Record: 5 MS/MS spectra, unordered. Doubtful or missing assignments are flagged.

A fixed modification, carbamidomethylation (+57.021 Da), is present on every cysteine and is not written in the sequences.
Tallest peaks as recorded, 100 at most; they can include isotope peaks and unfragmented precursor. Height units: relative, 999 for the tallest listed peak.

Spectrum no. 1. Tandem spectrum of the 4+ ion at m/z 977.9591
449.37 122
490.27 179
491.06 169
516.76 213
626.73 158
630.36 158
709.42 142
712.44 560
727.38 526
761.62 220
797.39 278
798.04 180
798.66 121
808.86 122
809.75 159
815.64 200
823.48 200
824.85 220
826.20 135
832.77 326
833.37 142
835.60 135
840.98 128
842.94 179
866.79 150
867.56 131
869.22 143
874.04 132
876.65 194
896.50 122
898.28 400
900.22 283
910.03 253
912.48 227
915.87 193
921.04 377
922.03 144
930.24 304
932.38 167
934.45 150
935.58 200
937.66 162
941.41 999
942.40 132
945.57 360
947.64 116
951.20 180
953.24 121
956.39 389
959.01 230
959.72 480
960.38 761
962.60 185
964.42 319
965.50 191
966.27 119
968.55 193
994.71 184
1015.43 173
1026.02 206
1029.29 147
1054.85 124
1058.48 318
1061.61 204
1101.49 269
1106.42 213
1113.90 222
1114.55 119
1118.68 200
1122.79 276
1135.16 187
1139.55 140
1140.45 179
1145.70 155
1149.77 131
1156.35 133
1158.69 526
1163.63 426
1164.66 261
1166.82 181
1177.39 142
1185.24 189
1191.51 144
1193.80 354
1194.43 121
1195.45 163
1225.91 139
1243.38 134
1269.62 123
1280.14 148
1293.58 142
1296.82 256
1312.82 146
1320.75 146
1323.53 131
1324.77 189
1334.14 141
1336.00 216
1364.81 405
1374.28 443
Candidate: M[Oxidation]TPQPGVPAEEAGAAVAAESSTGTW[Dioxidation]TTVWTDGLTSLDR 0.30; or another sequence or form 0.70
Ion assignments:
m/z 490.27: y4
m/z 727.38: b7
m/z 921.04: y16++
m/z 941.41: b20++
m/z 1058.48: y19++
m/z 1158.69: y21++
m/z 1163.63: y10
m/z 1164.66: y10 isotope
m/z 1193.80: y22++
m/z 1364.81: b28-H2O++

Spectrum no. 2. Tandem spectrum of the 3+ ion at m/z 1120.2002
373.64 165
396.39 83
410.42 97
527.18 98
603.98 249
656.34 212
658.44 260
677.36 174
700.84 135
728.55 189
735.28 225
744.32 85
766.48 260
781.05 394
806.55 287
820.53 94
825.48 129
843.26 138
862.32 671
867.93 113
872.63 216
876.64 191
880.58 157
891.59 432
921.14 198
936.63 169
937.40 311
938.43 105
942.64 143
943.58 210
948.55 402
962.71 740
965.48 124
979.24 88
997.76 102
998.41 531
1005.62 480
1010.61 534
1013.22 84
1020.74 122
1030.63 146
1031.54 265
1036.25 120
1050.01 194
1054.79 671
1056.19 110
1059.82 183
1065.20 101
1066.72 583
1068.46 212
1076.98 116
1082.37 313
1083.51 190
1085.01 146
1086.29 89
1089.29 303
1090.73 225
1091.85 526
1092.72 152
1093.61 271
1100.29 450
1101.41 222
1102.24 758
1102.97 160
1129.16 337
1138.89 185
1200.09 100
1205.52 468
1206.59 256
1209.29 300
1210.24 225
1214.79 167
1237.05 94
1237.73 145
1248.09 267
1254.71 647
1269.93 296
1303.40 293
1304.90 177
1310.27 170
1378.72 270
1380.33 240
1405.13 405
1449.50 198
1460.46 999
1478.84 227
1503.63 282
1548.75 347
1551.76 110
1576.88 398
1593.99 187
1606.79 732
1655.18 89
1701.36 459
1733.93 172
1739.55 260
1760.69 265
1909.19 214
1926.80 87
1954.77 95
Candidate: AEATDVANAVFDGTDAVM[Oxidation]LSGESAAGAYPELAVK selected as M+2 0.70; or another sequence or form 0.30
Ion assignments:
m/z 656.34: y6
m/z 843.26: b9
m/z 997.76: b20++ or y20++
m/z 1076.98: y22++
m/z 1089.29: y11 or b11
m/z 1090.73: b22++
m/z 1205.52: b25++
m/z 1269.93: b27++
m/z 1449.50: y15
m/z 1460.46: b15-NH3
m/z 1548.75: b16

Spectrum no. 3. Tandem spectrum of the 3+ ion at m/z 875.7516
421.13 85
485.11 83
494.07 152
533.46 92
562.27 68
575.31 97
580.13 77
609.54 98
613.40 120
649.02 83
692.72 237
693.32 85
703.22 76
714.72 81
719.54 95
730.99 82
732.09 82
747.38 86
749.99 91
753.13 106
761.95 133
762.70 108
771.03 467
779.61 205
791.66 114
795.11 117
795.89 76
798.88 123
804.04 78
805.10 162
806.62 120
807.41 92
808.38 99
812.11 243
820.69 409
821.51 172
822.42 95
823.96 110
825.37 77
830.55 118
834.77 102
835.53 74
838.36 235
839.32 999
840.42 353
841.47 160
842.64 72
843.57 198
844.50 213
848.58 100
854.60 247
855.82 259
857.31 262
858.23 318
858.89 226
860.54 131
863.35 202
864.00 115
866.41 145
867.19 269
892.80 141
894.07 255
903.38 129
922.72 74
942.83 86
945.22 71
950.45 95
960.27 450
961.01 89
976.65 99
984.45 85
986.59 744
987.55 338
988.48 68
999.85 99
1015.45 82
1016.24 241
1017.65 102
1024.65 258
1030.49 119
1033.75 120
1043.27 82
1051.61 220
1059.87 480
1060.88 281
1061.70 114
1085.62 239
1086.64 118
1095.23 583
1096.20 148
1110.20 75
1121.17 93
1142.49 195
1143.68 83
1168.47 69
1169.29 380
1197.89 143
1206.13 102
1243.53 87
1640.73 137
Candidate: AW[Dioxidation]M[Oxidation]AAQDQPHENLVFPEEVLPR 0.90
Ion assignments:
m/z 562.27: b5-NH3
m/z 613.40: y5
m/z 771.03: b13++
m/z 820.69: b14++
m/z 838.36: y14++
m/z 839.32: y7
m/z 840.42: y7 isotope
m/z 942.83: b16++
m/z 950.45: b8
m/z 960.27: y16++
m/z 986.59: y8
m/z 987.55: y8 isotope
m/z 1030.49: b9-NH3
m/z 1059.87: y18++
m/z 1085.62: y9
m/z 1086.64: y9 isotope
m/z 1095.23: y19++
m/z 1121.17: b19++

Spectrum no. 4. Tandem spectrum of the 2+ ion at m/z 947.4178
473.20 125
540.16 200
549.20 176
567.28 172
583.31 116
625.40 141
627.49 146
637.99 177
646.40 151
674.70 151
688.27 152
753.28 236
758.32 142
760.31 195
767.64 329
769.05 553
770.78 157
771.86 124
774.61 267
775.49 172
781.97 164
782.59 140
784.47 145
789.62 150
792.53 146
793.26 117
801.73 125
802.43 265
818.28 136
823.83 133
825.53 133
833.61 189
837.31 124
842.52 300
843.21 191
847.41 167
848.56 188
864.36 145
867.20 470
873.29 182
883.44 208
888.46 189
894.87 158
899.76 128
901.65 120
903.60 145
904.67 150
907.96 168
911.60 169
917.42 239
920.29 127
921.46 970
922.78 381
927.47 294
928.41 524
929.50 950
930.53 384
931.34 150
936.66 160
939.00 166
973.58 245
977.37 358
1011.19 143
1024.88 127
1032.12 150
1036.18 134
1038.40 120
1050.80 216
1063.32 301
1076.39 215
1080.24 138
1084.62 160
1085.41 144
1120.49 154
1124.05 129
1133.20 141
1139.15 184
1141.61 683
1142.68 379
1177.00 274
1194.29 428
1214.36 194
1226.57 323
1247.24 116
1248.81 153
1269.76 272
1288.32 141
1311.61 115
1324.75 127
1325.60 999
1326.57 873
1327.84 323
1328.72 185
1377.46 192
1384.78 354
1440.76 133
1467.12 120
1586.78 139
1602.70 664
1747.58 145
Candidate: YQW[Dioxidation]DQGYFQQEIEK 0.90
Ion assignments:
m/z 625.40: b4
m/z 646.40: y5
m/z 753.28: b5
m/z 774.61: y6
m/z 775.49: y6 isotope
m/z 921.46: y7
m/z 973.58: b7
m/z 1084.62: y8
m/z 1120.49: b8
m/z 1141.61: y9
m/z 1142.68: y9 isotope
m/z 1269.76: y10
m/z 1384.78: y11
m/z 1602.70: y12

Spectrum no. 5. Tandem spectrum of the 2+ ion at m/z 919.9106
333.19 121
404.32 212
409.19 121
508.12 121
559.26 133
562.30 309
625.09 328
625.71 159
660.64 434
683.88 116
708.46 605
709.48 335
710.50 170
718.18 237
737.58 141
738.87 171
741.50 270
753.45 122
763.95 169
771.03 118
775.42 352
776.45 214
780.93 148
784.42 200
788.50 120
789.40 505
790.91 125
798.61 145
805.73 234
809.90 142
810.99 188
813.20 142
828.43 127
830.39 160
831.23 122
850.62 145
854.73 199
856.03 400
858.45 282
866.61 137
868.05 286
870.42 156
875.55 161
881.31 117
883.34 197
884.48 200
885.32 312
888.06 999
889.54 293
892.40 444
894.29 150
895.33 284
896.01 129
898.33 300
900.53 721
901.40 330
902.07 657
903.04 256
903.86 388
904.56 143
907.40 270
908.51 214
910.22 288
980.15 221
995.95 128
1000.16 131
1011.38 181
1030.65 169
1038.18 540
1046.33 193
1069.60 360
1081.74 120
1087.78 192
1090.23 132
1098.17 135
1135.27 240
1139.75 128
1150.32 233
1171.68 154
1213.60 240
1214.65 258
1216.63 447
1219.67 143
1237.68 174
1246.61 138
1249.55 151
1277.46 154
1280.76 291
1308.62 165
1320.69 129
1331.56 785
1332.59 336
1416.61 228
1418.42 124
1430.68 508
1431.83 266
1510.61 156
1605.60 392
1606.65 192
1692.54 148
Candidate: NFM[Oxidation]VDFMM[Dioxidation]GGVSAAVSK 0.85; or another sequence or form 0.15
Ion assignments:
m/z 333.19: y3
m/z 404.32: y4
m/z 409.19: b3
m/z 508.12: b4
m/z 562.30: y6
m/z 775.42: y9
m/z 776.45: y9 isotope
m/z 789.40: y15++
m/z 883.34: b7-H2O
m/z 1046.33: b8-H2O
m/z 1069.60: y11
m/z 1216.63: y12
m/z 1249.55: a11
m/z 1277.46: b11
m/z 1331.56: y13
m/z 1332.59: y13 isotope
m/z 1430.68: y14
m/z 1431.83: y14 isotope
m/z 1605.60: b15
m/z 1606.65: b15 isotope

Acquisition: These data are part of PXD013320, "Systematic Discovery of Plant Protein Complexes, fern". Sample from Ceratopteris richardii. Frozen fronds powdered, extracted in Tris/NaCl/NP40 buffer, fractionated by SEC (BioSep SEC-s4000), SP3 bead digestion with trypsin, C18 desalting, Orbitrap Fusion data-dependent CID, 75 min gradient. The protease used was trypsin. The mass spectrometer used for acquisition was Orbitrap Fusion. Fragment m/z values are accurate only to about 0.5.